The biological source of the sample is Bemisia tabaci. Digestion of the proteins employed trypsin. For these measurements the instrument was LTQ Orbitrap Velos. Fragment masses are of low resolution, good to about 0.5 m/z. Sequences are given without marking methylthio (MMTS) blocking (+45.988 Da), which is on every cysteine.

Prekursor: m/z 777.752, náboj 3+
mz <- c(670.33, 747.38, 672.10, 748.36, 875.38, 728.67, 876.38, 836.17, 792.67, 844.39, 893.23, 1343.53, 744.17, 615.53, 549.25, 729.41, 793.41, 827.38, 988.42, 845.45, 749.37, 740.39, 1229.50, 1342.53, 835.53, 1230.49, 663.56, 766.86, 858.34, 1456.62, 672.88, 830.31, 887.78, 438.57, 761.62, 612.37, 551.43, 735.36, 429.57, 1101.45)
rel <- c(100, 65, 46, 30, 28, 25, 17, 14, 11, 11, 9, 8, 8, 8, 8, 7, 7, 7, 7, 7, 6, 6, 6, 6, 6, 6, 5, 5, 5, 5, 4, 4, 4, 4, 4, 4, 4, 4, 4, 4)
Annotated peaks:
549.25	y(4)
747.38	y(6)
875.38	y(7)
1101.45	y(9)
551.43	y(9)^2+
1229.50	y(10)
1342.53	y(11)
672.10	y(11)^2+
744.17	y(13)^2+
1343.53	b(12)
1456.62	b(13)
728.67	b(13)^2+
792.67	b(14)^2+
858.34	y(7)-NH3
827.38	b(7)-H2O
748.36	y(6) 13C
876.38	y(7) 13C
Proposed sequence: LLEFN(deam)NISGLQLIQPTPNYR
Confidence: toss-up, 55%
Alternative assignments: LLEFNN(deam)ISGLQLIQPTPNYR [long shot, 20%]; LLEFNNISGLQLIQPTPNYR isolated at M+1 [long shot, 10%]
Source protein: Small ribosomal subunit protein eS17 (BEMITA_LOCUS7735, A0A9P0F285)
Protein positions: 108-127
Observed mass: 2330.234 Da